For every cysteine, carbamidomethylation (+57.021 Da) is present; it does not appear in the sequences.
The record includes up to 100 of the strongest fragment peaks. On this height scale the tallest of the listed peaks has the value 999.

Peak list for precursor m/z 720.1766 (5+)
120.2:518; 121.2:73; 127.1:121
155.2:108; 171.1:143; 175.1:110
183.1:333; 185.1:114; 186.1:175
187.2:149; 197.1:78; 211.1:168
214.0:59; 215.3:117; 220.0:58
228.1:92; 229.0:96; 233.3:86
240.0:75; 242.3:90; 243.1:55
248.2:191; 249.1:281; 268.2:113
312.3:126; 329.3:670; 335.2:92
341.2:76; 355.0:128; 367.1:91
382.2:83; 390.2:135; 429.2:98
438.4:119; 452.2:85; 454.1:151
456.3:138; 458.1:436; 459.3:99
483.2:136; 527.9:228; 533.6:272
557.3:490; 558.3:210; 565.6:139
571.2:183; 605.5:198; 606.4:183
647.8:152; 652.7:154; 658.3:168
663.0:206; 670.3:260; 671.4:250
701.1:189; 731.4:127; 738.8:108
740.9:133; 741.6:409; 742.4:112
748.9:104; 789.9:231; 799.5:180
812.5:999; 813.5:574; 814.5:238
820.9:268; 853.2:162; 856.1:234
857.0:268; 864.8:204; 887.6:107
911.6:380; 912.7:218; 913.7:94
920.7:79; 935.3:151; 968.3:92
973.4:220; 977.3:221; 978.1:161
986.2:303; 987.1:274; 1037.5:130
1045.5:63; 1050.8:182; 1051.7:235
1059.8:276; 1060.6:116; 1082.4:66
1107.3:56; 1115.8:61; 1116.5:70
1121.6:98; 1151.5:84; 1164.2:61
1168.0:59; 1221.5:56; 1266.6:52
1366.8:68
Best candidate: QHYAEHADKPFFGSLLEFITSGPLVAAIVEGPR [confident]
Formula: C167H250N42O47; Precursor mass error: +0.1 ppm; Matched intensity: 42%; Bonds covered: 14 of 32; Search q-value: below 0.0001; Taxon: Mycolicibacterium smegmatis; Precursor neutral mass: 3595.847 Da; Order not fixed by the main ion series: Q1-Y3, A4-F11, F12-E17, T20-G22, P23-L24, G31-P32
Explained peaks: 175.1 -> y1; 329.3 -> y3; 458.1 -> y4; 557.3 -> y5; 670.3 -> y6; 741.6 -> y7; 812.5 -> y8; 911.6 -> y9; 1121.6 -> y11; 1366.8 -> y14; 429.2 -> b3; 215.3 -> b3^2; 663.0 -> b11^2; 986.2 -> b17^2; 1059.8 -> b18^2; 1116.5 -> b19^2; 248.2 -> b2-H2O; 249.1 -> b2-NH3; 483.2 -> b4-NH3; 1107.3 -> b19-H2O^2; 935.3 -> y18^2 or b8-NH3; 120.2 -> F immonium; 459.3 -> y4 M+1; 558.3 -> y5 M+1; 813.5 -> y8 M+1; 912.7 -> y9 M+1

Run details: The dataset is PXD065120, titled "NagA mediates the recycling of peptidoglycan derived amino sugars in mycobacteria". Source species: Mycolicibacterium smegmatis. Conditions of this sample: material: whole cells; medium: Middlebrook 7H9; time: mid-exponential phase (OD600 0.8); genotype: wild type. Proteins were subjected to digestion with trypsin. The instrument in this experiment was Orbitrap Fusion. Fragment masses are of low resolution, good to about 0.5 m/z.